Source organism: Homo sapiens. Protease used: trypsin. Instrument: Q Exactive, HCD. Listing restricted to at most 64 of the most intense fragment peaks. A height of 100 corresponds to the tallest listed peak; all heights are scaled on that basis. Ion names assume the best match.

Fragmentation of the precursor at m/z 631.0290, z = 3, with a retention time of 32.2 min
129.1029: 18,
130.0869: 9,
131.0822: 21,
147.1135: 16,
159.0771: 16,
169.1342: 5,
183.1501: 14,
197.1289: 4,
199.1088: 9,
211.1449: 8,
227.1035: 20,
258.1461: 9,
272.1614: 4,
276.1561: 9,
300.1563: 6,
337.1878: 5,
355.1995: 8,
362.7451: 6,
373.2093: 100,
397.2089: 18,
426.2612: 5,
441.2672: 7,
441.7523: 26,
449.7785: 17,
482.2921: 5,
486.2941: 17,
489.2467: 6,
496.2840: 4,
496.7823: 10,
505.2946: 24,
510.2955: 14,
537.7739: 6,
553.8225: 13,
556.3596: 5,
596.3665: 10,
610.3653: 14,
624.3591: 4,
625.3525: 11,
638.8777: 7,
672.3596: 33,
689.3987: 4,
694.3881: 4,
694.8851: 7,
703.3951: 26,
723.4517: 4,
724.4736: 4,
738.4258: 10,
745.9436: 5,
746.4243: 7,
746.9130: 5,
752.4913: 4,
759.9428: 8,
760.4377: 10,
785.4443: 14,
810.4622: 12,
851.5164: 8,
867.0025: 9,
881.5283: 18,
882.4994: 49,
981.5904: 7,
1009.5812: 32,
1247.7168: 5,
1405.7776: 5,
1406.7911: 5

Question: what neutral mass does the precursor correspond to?
It is 1890.065 Da, since (m/z − 1.00728) × 3 gives that value.

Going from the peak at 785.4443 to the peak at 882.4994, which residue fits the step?
The match is proline (P): gap 97.0551, residue mass 97.0528.

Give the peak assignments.
147.1135  y1 +K
276.1561  y2 +E
373.2093  y3 +P
486.2941  y4 +I
672.3596  y6 +GE
785.4443  y7 +L
882.4994  y8 +P
441.7523  y8(2+)
746.4243  y13(2+)
810.4622  y14(2+) +K
867.0025  y15(2+) +L
159.0771  b2 +SA
272.1614  b3 +L
556.3596  b5 +KR
881.5283  b8 +PVE
441.2672  b8(2+)
1009.5812  b9 +Q
505.2946  b9(2+)
553.8225  b10(2+) +P
610.3653  b11(2+) +L
638.8777  b12(2+) +G
1405.7776  b13 +E
703.3951  b13(2+)
759.9428  b14(2+) +I
129.1029  y1-H2O
130.0869  y1-NH3
258.1461  y2-H2O
355.1995  y3-H2O
496.2840  b9-H2O(2+)
496.7823  b9-NH3(2+)
694.3881  b13-H2O(2+)
694.8851  b13-NH3(2+)
131.0822  a2
981.5904  a9
625.3525  precursor-NH3(3+)
169.1342  internal PV-CO
183.1501  internal PL-CO
197.1289  internal PV
199.1088  internal PE-CO
211.1449  internal PL
227.1035  internal PE
300.1563  internal LGE
397.2089  internal PLGE
510.2955  internal PLGEI
760.4377  b14(2+) iso1
1406.7911  b13 iso1

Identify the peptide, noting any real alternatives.
1. SALKRPVEQPLGEIPEK: confident